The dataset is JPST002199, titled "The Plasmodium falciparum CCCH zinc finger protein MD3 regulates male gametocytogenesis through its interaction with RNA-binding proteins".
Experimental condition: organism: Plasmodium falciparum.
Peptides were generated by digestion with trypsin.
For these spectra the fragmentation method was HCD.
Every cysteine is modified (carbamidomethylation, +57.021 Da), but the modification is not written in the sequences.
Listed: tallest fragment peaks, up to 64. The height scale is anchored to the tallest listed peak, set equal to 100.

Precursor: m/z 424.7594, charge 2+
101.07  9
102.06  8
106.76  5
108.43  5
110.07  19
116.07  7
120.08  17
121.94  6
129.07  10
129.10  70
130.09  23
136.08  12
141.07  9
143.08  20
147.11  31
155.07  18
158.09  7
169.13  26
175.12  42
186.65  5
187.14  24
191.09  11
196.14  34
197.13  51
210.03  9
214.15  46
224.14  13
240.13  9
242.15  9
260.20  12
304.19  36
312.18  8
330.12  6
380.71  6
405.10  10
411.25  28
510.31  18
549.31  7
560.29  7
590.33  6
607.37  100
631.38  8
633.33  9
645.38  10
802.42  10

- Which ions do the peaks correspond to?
  175.12 y1 +R, 312.18 y2 +H, 411.25 y3 +V, 510.31 y4 +V, 607.37 y5 +P, 304.19 y5(2+), 242.15 b2 +QL, 158.09 y1-NH3, 590.33 y5-NH3, 224.14 b2-H2O, 101.07 a1, 214.15 a2, 169.13 internal PV-CO, 197.13 internal PV, 110.07 imm(H)

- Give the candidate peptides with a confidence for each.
  QLPVVHR [0.99]

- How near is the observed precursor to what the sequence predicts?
  Computed m/z 424.7587, giving +1.7 ppm error.

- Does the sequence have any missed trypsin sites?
  Missed sites: 0.

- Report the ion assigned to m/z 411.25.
  At m/z 411.25: y3, corresponding to the last 3 residues (VHR), charge 1+.

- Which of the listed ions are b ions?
  b2.